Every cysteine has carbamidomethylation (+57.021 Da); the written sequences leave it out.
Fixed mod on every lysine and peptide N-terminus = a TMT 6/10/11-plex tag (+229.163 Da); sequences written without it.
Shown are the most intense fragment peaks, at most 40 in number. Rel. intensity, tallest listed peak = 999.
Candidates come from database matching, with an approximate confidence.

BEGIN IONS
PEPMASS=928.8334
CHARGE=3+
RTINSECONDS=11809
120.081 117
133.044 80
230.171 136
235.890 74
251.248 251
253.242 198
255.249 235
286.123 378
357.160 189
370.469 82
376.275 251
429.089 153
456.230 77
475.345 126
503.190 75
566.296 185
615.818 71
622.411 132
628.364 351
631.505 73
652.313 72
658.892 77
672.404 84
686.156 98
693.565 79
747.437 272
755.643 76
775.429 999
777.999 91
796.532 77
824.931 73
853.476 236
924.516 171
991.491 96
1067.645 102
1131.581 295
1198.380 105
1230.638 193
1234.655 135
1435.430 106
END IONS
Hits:
  GIGNGFPMGAVVTTSEIAACFVK - probable
Calculated mass: 2783.4756 Da
Error: +1.0 ppm
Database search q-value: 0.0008
Marked peaks: 376.275 -> y1, 475.345 -> y2, 622.411 -> y3, 853.476 -> y5, 924.516 -> y6, 628.364 -> b5, 775.429 -> b6, 1131.581 -> b10, 1230.638 -> b11, 747.437 -> a6, 286.123 -> internal PMG, 357.160 -> internal PMGA, 456.230 -> internal PMGAV, 120.081 -> F immonium, 133.044 -> C(cam) immonium, 230.171 -> cleaved tag

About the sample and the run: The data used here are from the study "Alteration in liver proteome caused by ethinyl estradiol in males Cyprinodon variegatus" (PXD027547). This one is from Cyprinodon variegatus. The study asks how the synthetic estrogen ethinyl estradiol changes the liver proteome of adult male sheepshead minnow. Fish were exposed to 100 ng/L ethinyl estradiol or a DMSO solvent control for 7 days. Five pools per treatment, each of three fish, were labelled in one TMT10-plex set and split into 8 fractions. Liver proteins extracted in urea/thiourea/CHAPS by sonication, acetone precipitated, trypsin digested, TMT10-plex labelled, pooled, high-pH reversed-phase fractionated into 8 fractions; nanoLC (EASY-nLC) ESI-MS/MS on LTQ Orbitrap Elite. Conditions of this sample: run type: fraction series; material: liver; sex: male; TMT mix: 5 ethinyl estradiol 100 ng/L pools and 5 solvent control (DMSO) pools; time: 7 days exposure. Cleavage enzyme: trypsin. Acquisition instrument: LTQ Orbitrap Elite.